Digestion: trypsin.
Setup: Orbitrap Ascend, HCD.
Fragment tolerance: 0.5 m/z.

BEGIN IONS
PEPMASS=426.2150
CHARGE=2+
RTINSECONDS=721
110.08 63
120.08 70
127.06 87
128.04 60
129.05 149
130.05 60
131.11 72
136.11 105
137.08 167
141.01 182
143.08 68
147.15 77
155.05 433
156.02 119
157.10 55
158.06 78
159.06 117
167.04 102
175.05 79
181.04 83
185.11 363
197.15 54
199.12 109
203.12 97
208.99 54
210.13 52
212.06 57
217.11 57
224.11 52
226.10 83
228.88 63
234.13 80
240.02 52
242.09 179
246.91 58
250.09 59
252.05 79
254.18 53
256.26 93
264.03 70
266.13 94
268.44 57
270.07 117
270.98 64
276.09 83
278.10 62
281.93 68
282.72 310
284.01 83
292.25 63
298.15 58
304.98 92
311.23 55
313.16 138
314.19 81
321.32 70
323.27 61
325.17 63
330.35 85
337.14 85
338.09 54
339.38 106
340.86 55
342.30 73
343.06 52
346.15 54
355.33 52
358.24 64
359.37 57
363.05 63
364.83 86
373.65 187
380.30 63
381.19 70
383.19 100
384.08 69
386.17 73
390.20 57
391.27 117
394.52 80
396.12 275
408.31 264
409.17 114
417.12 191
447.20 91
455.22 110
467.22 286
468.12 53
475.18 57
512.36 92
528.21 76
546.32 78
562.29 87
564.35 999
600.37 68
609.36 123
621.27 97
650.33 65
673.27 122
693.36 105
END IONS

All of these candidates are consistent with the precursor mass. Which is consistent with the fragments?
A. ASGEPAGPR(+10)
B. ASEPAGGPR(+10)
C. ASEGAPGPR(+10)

It is B, ASEPAGGPR(+10). Matched b and y ion counts: 7 for A, 11 for B and 9 for C.

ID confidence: high
Fragment matches: 131.11 (a2), 141.01 (b2-H2O), 159.06 (b2), 185.11 (y1), 270.07 (b3-H2O), 282.72 (y6++), 396.12 (y4), 417.12 (prec-H2O++), 467.22 (y5), 468.12 (y5 isotope), 564.35 (y6), 693.36 (y7)